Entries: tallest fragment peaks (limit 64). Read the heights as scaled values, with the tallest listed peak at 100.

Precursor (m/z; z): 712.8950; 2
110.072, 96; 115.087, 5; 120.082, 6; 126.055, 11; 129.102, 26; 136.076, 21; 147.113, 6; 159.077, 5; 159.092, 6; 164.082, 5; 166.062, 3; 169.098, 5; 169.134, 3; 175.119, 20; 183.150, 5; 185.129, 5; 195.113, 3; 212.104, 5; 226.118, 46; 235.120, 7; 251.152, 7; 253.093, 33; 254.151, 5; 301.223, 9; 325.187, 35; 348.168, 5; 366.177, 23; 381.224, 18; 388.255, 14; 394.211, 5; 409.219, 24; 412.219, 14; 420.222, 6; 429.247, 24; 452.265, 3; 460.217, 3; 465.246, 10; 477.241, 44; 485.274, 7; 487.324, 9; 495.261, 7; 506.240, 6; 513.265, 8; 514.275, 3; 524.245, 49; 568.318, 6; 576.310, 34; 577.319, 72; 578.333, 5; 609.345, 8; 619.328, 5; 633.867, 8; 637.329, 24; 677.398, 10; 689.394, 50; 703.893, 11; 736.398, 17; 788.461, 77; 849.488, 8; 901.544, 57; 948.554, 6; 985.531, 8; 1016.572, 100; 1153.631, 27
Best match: ASIHDIVLVGGSTR (confidence 0.99)
Mass error: -2.0 ppm | Matched intensity: 71% | Residues whose order the peaks leave open: A1-S2, G11-T13
What each peak is:
110.072	immonium H
159.077	b(2)+
175.119	y(1)+
251.152	internal IH
253.093	internal HD
254.151	b(3)-H2O+
366.177	internal IHD
381.224	a(4)+
409.219	b(4)+
420.222	y(4)+
460.217	y(5)-NH3+
465.246	internal HDIV
477.241	y(5)+
506.240	b(5)-H2O+
524.245	b(5)+
568.318	y(11)-H2O++
576.310	y(6)+
577.319	y(11)++
633.867	y(12)++
637.329	b(6)+
689.394	y(7)+
703.893	p-H2O++
736.398	b(7)+
788.461	y(8)+
849.488	b(8)+
901.544	y(9)+
948.554	b(9)+
1016.572	y(10)+
1153.631	y(11)+

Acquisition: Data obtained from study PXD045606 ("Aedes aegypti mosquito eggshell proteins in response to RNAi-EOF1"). Sampled organism(s): Aedes aegypti aegypti. Sample conditions: material: eggshell from mature ovarian follicles; extract: 6 M guanidine hydrochloride extraction, gel band; time: 4 days after blood meal. Proteolytic enzyme: trypsin. The mass spectrometer used for acquisition was Q Exactive Plus.